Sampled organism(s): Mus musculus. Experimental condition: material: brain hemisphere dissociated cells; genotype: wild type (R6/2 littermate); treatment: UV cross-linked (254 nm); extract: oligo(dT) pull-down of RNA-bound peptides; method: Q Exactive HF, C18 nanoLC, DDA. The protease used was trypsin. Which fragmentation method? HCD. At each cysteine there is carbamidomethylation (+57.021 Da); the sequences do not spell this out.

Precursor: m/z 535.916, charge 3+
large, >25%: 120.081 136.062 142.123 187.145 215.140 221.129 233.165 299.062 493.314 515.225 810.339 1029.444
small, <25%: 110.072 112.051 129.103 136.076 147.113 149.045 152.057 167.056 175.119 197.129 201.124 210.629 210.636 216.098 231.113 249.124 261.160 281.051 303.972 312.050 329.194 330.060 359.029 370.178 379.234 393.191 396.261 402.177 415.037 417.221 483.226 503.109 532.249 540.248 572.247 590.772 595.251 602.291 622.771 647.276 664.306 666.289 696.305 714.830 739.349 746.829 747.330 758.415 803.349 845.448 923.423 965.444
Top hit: ITFTNPEHASDAM[+15.9949]R
Certainty: near certain, 99%
Also possible: none found
Modified residues: oxidation on M13; Molecular formula: C67H104N20O24S; Calculated mass: 1604.7253 Da; Bond coverage: 10 of 13; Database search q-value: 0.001; Taxon: Mus musculus; Order not fixed by the main ion series: P6-E7, S10-D11, A12-M13
Peaks accounted for:
| m/z | ion |
|---|---|
| 110.072 | imm(H) |
| 120.081 | imm(F) |
| 175.119 | y1 |
| 187.145 | a2 |
| 197.129 | b2-H2O |
| 215.140 | b2 |
| 329.194 | y3-CH4SO |
| 370.178 | y7-CH4SO^2 |
| 393.191 | y3 |
| 402.177 | y7^2 |
| 483.226 | y9-CH4SO^2 |
| 515.225 | y9^2 |
| 540.248 | y10-CH4SO^2 |
| 572.247 | y10^2 |
| 590.772 | y11-CH4SO^2 |
| 595.251 | y5 |
| 602.291 | y6-CH4SO |
| 622.771 | y11^2 |
| 664.306 | y12-CH4SO^2 |
| 666.289 | y6 |
| 696.305 | y12^2 |
| 714.830 | y13-CH4SO^2 |
| 739.349 | y7-CH4SO |
| 746.829 | y13^2 |
| 747.330 | y13^2 M+1 |
| 803.349 | y7 |
| 923.423 | b8-NH3 |
| 965.444 | y9-CH4SO |
| 1029.444 | y9 |